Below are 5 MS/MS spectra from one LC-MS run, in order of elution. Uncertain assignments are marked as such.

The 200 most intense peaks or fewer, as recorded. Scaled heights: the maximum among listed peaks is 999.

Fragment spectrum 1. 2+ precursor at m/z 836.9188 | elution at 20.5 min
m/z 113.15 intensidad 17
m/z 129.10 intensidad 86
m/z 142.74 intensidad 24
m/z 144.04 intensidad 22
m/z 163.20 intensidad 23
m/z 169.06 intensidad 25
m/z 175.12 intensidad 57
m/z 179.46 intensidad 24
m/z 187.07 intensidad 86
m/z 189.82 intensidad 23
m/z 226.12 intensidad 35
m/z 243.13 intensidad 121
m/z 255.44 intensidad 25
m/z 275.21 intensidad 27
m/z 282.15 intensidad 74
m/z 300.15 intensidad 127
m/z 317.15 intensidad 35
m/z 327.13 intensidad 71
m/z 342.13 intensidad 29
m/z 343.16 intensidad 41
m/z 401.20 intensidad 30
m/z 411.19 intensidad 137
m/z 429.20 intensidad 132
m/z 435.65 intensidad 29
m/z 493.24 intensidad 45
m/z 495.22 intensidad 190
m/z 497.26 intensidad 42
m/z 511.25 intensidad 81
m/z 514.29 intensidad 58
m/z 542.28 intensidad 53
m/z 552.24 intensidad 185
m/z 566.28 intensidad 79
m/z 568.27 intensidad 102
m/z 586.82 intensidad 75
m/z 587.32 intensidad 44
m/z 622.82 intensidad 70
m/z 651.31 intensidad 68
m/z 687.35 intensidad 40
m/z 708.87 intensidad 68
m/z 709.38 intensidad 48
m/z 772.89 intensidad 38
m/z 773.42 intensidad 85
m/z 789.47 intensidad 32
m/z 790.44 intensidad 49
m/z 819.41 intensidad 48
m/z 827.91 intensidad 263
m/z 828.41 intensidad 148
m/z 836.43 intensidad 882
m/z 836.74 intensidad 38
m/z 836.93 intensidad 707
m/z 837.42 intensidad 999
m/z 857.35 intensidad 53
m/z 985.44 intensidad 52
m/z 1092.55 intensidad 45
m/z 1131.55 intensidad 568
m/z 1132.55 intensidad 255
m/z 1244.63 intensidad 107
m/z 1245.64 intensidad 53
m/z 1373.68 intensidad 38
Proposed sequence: EGLELPEDEEEKKK, 0.90
Peaks accounted for:
mz,ion
129.10,y1-H2O+
169.06,b2-H2O+
187.07,b2+
243.13,int(LE)
275.21,y2+
282.15,b3-H2O+
300.15,b3+
342.13,int(PED)
401.20,a4+
411.19,b4-H2O+
429.20,b4+
514.29,a5+
542.28,b5+
566.28,y9++
622.82,y10++
687.35,y11++
790.44,y6+
827.91,precursor-H2O++
828.41,precursor-H2O++ isotope
1131.55,y9+
1132.55,y9+ isotope
1244.63,y10+
1245.64,y10+ isotope
1373.68,y11+

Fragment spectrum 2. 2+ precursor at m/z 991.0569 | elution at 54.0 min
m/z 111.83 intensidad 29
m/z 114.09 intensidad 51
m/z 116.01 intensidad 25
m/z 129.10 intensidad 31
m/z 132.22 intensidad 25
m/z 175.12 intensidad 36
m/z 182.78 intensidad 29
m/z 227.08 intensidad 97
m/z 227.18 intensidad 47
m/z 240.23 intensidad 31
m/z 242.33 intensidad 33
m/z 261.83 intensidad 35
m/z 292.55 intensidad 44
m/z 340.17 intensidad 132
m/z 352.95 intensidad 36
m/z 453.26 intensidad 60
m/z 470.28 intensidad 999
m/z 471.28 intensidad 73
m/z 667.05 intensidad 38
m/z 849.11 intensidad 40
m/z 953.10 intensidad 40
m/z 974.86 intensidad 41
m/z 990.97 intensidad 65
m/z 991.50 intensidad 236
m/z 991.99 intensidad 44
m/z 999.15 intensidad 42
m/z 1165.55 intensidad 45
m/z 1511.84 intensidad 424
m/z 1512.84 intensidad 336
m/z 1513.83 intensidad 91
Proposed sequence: unidentified

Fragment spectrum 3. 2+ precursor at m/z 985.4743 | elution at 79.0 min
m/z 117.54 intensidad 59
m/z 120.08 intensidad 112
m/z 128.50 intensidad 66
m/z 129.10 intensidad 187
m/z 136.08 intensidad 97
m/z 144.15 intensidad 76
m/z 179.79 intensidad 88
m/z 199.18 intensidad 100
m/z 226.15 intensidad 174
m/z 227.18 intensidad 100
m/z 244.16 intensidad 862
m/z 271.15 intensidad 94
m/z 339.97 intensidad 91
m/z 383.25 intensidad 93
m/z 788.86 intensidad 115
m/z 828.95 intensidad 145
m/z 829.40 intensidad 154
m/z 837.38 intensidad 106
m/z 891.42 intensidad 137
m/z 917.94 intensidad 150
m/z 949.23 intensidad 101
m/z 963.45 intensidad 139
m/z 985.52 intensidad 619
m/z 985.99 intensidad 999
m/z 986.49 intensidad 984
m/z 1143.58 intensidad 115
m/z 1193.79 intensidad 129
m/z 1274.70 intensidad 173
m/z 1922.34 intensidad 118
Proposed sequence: no peptide assigned

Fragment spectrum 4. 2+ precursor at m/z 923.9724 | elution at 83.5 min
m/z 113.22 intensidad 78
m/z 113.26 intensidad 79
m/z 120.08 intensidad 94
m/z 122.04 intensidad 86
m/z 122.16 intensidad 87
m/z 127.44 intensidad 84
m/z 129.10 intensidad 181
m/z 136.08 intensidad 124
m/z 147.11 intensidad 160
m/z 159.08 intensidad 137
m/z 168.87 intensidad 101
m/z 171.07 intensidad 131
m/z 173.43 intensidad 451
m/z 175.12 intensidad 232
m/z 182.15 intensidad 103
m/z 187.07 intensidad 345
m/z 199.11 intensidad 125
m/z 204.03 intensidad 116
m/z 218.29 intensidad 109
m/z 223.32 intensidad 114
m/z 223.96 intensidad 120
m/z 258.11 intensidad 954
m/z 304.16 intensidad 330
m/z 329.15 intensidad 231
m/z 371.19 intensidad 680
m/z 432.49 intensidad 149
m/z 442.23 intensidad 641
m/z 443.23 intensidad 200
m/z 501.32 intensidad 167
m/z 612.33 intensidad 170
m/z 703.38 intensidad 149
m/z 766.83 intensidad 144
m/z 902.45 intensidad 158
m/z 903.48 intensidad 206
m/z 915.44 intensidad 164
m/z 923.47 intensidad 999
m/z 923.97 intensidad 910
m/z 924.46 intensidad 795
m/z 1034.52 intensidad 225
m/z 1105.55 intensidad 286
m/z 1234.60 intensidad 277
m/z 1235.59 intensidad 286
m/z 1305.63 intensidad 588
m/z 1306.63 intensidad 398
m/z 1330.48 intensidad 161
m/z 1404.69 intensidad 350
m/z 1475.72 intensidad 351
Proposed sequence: no peptide assigned

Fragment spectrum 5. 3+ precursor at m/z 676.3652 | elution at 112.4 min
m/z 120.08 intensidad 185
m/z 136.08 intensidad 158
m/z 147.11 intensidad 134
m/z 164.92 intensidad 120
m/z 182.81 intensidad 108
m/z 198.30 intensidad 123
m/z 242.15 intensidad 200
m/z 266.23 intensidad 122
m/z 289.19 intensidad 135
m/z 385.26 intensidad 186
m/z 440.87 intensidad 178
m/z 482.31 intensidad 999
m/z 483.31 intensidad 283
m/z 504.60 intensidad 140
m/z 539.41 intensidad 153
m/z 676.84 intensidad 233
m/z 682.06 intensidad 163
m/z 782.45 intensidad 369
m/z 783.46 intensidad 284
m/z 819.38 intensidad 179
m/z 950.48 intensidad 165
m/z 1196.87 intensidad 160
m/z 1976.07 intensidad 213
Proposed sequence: unknown

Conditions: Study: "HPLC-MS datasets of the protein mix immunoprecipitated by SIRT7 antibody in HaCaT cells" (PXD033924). Origin (species): Homo sapiens. The sample: strain: HaCaT; material: keratinocyte cell lysate; medium: DMEM with 10% fetal bovine serum. The proteins were cleaved with trypsin. How were the spectra acquired? On Orbitrap Fusion, using HCD.